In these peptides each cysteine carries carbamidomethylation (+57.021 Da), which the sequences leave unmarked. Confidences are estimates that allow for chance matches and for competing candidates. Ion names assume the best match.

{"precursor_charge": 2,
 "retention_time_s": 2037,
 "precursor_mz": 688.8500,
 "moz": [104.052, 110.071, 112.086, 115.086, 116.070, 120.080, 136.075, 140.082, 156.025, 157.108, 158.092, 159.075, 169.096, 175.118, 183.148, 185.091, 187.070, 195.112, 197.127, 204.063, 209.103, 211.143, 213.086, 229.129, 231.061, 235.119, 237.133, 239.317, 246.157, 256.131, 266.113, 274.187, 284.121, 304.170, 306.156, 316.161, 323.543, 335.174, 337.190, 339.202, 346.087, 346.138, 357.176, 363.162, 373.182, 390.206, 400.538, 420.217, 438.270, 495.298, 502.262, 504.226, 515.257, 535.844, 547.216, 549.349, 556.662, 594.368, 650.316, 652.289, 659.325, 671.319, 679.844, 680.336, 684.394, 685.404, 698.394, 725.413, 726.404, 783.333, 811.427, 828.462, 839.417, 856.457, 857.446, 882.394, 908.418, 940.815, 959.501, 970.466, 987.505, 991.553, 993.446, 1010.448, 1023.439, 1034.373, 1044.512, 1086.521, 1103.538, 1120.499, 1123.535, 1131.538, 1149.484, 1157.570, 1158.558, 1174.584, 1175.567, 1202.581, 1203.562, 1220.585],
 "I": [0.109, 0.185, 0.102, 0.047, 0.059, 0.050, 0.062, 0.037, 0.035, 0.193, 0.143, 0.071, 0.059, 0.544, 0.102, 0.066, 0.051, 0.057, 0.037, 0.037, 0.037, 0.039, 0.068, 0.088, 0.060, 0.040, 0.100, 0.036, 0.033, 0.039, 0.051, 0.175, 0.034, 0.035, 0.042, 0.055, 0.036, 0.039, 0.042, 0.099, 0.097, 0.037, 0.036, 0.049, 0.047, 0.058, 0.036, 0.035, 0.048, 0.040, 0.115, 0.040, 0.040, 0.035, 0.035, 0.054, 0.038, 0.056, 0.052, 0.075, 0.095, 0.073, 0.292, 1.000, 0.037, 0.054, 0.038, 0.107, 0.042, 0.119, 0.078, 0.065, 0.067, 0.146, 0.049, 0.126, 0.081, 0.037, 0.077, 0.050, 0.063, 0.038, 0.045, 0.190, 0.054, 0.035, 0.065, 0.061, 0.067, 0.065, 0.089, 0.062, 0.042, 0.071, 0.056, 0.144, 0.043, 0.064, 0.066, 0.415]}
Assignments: y1 175.118, y2 246.157, y4 390.206, y6 652.289, y7 783.333, y8 882.394, y9 1010.448, y10 1123.535, y11 1220.585, b4 495.298, b5 594.368, b6 725.413, b7 856.457, b8 987.505, b9 1044.512, b10 1131.538, b11 1202.581, y1-H2O 157.108, y1-NH3 158.092, y2-NH3 229.129, y3-NH3 316.161, y4-NH3 373.182, y5-NH3 504.226, y9-NH3 993.446, y11-NH3 1203.562, b2-NH3 237.133, b7-NH3 839.417, b7-NH3^2 420.217, b8-NH3 970.466, a7 828.462, a8 959.501, a11 1174.584, parent-H2O^2 679.844, parent-NH3^2 680.336, int SA 159.075, int PI-CO 183.148, int PI 211.143, int PIQ 339.202, int PIQV 438.270, imm(M) 104.052, imm(R-NH3) 112.086
Top candidate: RPIQVMMMGSAR (very high)
Chemical formula: C56H101N19O15S3
Calculated mass: 1375.6887 Da
Precursor mass error: -2.3 ppm
Bonds covered: 11 of 11
Observed mass: 1375.685 Da
Order not fixed by the main ion series: none

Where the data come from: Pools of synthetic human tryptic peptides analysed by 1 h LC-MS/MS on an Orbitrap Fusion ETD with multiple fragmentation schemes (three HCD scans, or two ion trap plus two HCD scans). Conditions of this sample: run type: standard. How were the ions fragmented? By HCD. Origin: chemical peptide synthesis.